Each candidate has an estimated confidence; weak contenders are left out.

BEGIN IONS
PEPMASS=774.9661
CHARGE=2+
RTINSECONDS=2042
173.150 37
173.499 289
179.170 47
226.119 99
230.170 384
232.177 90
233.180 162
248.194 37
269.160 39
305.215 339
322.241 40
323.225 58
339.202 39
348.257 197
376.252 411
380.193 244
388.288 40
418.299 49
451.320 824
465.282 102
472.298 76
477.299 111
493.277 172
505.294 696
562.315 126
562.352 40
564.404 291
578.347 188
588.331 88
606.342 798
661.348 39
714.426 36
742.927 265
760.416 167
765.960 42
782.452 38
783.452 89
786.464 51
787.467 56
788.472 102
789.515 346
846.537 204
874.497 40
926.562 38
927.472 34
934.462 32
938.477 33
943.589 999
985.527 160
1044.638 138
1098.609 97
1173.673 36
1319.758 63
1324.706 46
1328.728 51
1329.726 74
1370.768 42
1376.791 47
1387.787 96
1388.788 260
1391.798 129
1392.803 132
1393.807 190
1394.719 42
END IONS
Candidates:
#1 [TMTpro]-AETPGPQIK[TMTpro] 99%
Precursor error: +0.5 ppm | Share of listed intensity explained: 66% | Backbone bonds with an ion: 7 of 8 | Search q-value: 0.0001 | Taxon: Rattus norvegicus
Peak assignments: 451.320 = y(1) | 564.404 = y(2) | 789.515 = y(4) | 846.537 = y(5) | 943.589 = y(6) | 472.298 = y(6)++ | 1044.638 = y(7) | 1173.673 = y(8) | 376.252 = b(1) | 505.294 = b(2) | 606.342 = b(3) | 760.416 = b(5) | 985.527 = b(7) | 1098.609 = b(8) | 926.562 = y(6)-NH3 | 588.331 = b(3)-H2O | 348.257 = a(1) | 477.299 = a(2) | 578.347 = a(3) | 765.960 = p-H2O++ | 226.119 = int PQ | 339.202 = int PQI | 380.193 = int PGPQ | 493.277 = int PGPQI | 305.215 = cleaved tag

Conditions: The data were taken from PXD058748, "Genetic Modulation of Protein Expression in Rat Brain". Sampled organism(s): Rattus norvegicus. The sample: material: whole brain. Protease: trypsin. The measurements used Orbitrap Fusion as the mass spectrometer and HCD for fragmentation.